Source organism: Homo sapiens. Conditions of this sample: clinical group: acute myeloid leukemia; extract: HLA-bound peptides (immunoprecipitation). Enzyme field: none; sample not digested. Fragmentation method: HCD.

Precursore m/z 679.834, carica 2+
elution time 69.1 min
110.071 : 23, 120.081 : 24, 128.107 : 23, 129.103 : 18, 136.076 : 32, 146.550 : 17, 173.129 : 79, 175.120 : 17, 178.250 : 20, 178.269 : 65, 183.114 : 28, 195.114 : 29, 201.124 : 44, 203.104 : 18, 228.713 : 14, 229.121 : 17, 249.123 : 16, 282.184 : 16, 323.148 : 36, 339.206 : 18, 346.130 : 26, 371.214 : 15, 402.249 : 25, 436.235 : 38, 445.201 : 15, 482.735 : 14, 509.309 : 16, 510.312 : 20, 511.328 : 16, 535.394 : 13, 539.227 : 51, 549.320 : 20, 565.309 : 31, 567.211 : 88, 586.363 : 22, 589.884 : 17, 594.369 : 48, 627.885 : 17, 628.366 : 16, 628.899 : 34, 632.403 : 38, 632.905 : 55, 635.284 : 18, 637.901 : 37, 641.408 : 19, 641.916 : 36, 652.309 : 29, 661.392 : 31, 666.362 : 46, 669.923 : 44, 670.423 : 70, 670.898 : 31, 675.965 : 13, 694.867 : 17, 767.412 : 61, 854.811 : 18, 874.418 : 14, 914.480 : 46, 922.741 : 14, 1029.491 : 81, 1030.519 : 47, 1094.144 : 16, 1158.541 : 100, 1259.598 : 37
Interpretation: VTEDFTTYINR [very high]
Mods: none
Elemental formula: C60H91N15O21
Monoisotopic mass: 1357.6514 Da
Bonds covered: 8 of 10
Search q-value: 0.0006
Protein's organism: Homo sapiens
Measured neutral mass: 1357.653 Da
Residues the ladder does not order: E3-D4, I9-N10
Explained peaks: imm(F) = 120.081, imm(Y) = 136.076, a2 = 173.129, y1 = 175.120, b2-18 = 183.114, b2 = 201.124, int(TED) = 346.130, y3 = 402.249, b4 = 445.201, y4 = 565.309, y5 = 666.362, y6 = 767.412, y7 = 914.480, y9 = 1158.541, y10 = 1259.598